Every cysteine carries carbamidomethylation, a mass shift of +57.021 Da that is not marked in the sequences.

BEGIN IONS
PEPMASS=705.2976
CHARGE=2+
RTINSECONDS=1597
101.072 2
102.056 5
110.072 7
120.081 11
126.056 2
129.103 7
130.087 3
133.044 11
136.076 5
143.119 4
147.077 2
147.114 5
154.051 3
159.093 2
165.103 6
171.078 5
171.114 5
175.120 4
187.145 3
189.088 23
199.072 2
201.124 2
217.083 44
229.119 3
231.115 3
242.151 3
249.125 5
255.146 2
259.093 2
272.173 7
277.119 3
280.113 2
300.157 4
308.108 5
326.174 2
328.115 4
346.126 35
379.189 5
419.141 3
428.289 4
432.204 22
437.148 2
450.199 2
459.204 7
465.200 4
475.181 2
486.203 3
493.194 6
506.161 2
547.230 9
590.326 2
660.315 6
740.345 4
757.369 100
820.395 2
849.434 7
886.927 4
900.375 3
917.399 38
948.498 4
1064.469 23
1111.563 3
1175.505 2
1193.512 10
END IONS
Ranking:
  SEEFCPLDCPR (99%)
Elemental formula: C58H88N16O21S2 | Monoisotopic mass: 1408.5751 Da | Precursor mass error: +3.9 ppm | Intensity explained: 81% | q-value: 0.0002 | Species: Equus caballus | Order not fixed by the main ion series: S1-E2
Fragment annotation: imm(E) 102.056; imm(F) 120.081; imm(C(cam)) 133.044; y1 175.120; a2 189.088; b2-H2O 199.072; internal LD-CO 201.124; b2 217.083; internal LD 229.119; internal EF-CO 249.125; y2-NH3 255.146; internal EE 259.093; y2 272.173; internal EF 277.119; internal FC-CO 280.113; internal FC 308.108; internal PLD 326.174; b3-H2O 328.115; b3 346.126; y6^2+ 379.189; internal EFC-H2O 419.141; y3 432.204; internal EFC 437.148; y7-H2O^2+ 450.199; y7^2+ 459.204; a4 465.200; b4-H2O 475.181; internal CPLD 486.203; b4 493.194; y4 547.230; y5 660.315; y6-NH3 740.345; y6 757.369; y7-NH3 900.375; y7 917.399; y8 1064.469; y9-H2O 1175.505; y9 1193.512

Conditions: Sample origin: Equus caballus. Sample conditions: material: airway mucus from bronchoalveolar lavage fluid; extract: Alcian Blue precipitated mucus pellet, FASP tryptic digest. Protein digestion was performed with trypsin. Instrument used: Q Exactive HF. Fragmentation used: HCD.